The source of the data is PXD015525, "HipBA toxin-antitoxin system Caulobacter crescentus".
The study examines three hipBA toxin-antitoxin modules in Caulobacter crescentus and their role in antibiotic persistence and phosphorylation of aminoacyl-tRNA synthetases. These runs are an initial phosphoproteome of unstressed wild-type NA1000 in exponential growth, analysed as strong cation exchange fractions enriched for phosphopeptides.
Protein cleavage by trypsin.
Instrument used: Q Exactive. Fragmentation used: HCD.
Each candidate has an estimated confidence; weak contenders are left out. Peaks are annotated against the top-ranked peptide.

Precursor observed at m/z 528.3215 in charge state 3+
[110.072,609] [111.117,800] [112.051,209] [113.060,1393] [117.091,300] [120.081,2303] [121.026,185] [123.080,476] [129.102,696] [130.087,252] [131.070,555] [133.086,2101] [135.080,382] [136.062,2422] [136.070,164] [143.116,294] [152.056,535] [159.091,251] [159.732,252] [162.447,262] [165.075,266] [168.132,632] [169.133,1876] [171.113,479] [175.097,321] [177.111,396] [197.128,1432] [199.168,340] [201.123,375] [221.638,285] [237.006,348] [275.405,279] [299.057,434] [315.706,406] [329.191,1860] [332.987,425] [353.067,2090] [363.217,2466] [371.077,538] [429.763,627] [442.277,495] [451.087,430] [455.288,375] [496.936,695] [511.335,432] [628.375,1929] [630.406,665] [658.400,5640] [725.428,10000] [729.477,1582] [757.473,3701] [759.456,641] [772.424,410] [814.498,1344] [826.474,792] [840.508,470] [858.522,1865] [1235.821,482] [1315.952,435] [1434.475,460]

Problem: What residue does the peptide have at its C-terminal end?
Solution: Arginine, symbol R.

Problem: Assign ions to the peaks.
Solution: 329.191 [y3 +GPR], 442.277 [y4 +L], 221.638 [y4 2+], 628.375 [y6 +VS], 725.428 [y7 +P], 363.217 [y7 2+], 826.474 [y8 +T], 511.335 [b5], 658.400 [b6 +F], 757.473 [b7 +V], 858.522 [b8 +T], 429.763 [b8 2+], 840.508 [b8-H2O], 630.406 [a6], 729.477 [a7], 143.116 [int. GL-CO], 169.133 [int. PV-CO], 171.113 [int. GL], 197.128 [int. PV], 201.123 [int. VT], 120.081 [immonium F]

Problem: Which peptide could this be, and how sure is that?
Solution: {"LRGLAFVTPVSLGPR": "almost certain, 99%"}